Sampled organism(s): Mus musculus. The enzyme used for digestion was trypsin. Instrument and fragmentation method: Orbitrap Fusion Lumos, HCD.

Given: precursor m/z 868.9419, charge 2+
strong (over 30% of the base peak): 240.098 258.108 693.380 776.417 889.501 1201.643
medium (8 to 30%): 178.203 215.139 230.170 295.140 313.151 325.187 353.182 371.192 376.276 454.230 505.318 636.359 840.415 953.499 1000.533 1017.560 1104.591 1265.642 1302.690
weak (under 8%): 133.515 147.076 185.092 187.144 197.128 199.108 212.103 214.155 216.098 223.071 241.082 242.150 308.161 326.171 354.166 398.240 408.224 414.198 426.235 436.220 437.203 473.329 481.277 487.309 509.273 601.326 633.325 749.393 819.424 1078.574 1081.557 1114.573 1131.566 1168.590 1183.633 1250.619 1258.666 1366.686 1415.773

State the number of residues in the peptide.
Number of residues: 13.

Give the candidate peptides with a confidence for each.
EQLTPSQLM(ox)GMEK(tmt)
Match probability: 99%
Not ruled out: n/a

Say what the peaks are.
int PS = 185.092, int LT-CO = 187.144, int LT-H2O = 197.128, int TP = 199.108, int QL-CO = 214.155, int LT = 215.139, int SQ = 216.098, cleaved tag = 230.170, b2-H2O = 240.098, b2-NH3 = 241.082, int QL = 242.150, b2 = 258.108, int PSQ-H2O = 295.140, int PSQ = 313.151, b3-H2O = 353.182, b3-NH3 = 354.166, b3 = 371.192, y1 = 376.276, int TPSQ = 414.198, int PSQL = 426.235, b4-H2O = 454.230, y2-H2O = 487.309, y2 = 505.318, y9-CH4SO++ = 601.326, y9++ = 633.325, y3 = 636.359, y4 = 693.380, y5-CH4SO = 776.417, y5 = 840.415, y6-CH4SO = 889.501, y6 = 953.499, y7-CH4SO = 1017.560, y7 = 1081.557, y8-CH4SO = 1104.591, y8 = 1168.590, y9-CH4SO = 1201.643, y9 = 1265.642, y10-CH4SO = 1302.690, y10 = 1366.686, y11-CH4SO = 1415.773